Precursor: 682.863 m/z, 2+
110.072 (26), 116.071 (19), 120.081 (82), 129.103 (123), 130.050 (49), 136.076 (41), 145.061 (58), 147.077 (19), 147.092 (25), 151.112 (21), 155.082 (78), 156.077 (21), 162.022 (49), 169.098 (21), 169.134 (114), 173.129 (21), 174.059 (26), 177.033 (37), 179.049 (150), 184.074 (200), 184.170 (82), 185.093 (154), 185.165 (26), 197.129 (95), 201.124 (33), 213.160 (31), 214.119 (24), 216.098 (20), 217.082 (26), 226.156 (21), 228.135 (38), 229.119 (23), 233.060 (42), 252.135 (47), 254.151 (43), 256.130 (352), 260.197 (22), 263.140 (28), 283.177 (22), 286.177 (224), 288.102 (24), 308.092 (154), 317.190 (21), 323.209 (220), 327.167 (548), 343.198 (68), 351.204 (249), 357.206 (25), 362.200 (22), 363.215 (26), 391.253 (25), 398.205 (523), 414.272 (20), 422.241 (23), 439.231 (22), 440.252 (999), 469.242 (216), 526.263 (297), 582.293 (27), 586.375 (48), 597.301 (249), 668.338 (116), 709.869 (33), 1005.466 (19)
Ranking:
* (ac)-AAAAAAGAASGLPGPVA | near certain, 99%
Molecular formula: C59H97N17O20 | Bond coverage: 11 of 16 | Protein match: Importin-9 (Ipo9, Q91YE6) | Taxon: Mus musculus | Neutral mass: 1363.711 Da | Stretches of unproven order: A1-A2, S10-L12, P15-A17
Annotated peaks:
- 145.061: int(SG)
- 155.082: int(PG)
- 169.134: int(PV-CO)
- 185.093: b2
- 197.129: int(PV)
- 214.119: int(AAA)
- 216.098: int(ASG)
- 228.135: a3
- 252.135: int(PGP)
- 254.151: int(GPV)
- 256.130: b3
- 286.177: y3
- 327.167: b4
- 343.198: y4
- 351.204: int(PGPV)
- 398.205: b5
- 440.252: y5
- 469.242: b6
- 526.263: b7
- 597.301: b8
- 668.338: b9

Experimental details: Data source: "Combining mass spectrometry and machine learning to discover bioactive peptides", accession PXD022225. The sample is from Mus musculus. Digestion protocol: none (no protease). Method used for fragmentation: HCD.